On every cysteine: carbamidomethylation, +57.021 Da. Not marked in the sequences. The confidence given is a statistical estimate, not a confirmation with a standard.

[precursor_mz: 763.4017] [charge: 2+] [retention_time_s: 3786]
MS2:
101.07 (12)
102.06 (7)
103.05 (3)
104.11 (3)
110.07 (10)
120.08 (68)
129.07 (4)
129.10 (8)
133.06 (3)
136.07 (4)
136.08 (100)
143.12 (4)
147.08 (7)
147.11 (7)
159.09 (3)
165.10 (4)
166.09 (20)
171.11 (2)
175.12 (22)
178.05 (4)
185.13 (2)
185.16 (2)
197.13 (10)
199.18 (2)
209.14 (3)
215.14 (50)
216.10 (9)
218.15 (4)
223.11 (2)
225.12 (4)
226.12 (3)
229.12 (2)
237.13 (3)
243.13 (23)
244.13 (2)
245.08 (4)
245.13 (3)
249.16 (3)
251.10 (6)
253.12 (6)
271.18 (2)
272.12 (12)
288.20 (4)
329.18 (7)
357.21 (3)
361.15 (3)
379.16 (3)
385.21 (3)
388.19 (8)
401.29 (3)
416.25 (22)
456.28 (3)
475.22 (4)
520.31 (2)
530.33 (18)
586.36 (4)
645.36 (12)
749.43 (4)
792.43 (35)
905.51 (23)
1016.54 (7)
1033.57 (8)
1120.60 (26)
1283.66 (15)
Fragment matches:
175.12 y1+ +R
288.20 y2+ +I
401.29 y3+ +L
530.33 y4+ +E
645.36 y5+ +D
792.43 y6+ +F
905.51 y7+ +I
1033.57 y8+ +Q
1120.60 y9+ +S
1283.66 y10+ +Y
243.13 b2+ +EL
271.18 y2-NH3+
1016.54 y8-NH3+
225.12 b2-H2O+
388.19 b3-H2O+
475.22 b4-H2O+
102.06 a1+
215.14 a2+
216.10 SQ internal
223.11 YS-CO internal
245.08 DE internal
251.10 YS internal
329.18 SQI internal
361.15 YSQ-H2O internal
379.16 YSQ internal
101.07 imm Q
120.08 imm F
136.08 imm Y
Best candidate: ELYSQIFDELIR (prob. 99%)
Molecular formula: C70H108N16O22
Calculated monoisotopic mass: 1524.7824 Da
Backbone bonds with an ion: 10 of 11
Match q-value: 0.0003
Precursor neutral mass: 1524.789 Da
Order not fixed by the main ion series: E1-L2

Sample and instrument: Sample source (organism): Macrostomum lignano. Sample conditions: strain: DV1; material: tail tissue; extract: deglycosylated. Protease for the digest: trypsin. The mass spectrometer used was Q Exactive, with HCD as the fragmentation method.